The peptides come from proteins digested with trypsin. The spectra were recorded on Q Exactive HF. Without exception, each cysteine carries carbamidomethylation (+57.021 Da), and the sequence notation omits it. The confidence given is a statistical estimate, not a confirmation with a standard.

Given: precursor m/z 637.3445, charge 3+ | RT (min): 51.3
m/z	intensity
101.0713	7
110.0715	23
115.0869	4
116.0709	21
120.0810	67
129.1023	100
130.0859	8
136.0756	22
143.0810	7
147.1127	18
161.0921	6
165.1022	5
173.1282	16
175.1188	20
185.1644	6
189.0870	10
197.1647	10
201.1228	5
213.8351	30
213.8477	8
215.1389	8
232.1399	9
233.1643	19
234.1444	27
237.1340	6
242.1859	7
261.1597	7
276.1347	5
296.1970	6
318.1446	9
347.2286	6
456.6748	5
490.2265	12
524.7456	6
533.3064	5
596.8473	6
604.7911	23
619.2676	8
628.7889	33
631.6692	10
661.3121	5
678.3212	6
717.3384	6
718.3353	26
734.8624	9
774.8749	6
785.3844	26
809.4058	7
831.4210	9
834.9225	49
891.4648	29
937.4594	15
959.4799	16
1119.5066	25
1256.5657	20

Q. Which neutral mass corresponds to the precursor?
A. With 1.00728 as the proton mass, (m/z − 1.00728) × 3 = 1909.012 Da.

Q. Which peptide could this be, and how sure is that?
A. KLVTLVHCQLVEEEGR
Estimated probability: 0.99
Could also be: n/a

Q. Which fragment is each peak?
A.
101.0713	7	imm(Q)
110.0715	23	imm(H)
115.0869	4	?
116.0709	21	?
120.0810	67	?
129.1023	100	?
130.0859	8	?
136.0756	22	?
143.0810	7	?
147.1127	18	?
161.0921	6	?
165.1022	5	?
173.1282	16	?
175.1188	20	y(1)+
185.1644	6	?
189.0870	10	?
197.1647	10	?
201.1228	5	?
213.8351	30	?
213.8477	8	?
215.1389	8	?
232.1399	9	y(2)+
233.1643	19	?
234.1444	27	?
237.1340	6	?
242.1859	7	b(2)+
261.1597	7	?
276.1347	5	?
296.1970	6	?
318.1446	9	?
347.2286	6	?
456.6748	5	?
490.2265	12	y(4)+
524.7456	6	?
533.3064	5	?
596.8473	6	b(10)++
604.7911	23	?
619.2676	8	y(5)+
628.7889	33	y(10)++
631.6692	10	parent-NH3+++
661.3121	5	?
678.3212	6	y(11)++
717.3384	6	?
718.3353	26	y(6)+
734.8624	9	y(12)++
774.8749	6	?
785.3844	26	y(13)++
809.4058	7	?
831.4210	9	y(7)+
834.9225	49	y(14)++
891.4648	29	y(15)++
937.4594	15	?
959.4799	16	y(8)+
1119.5066	25	y(9)+
1256.5657	20	y(10)+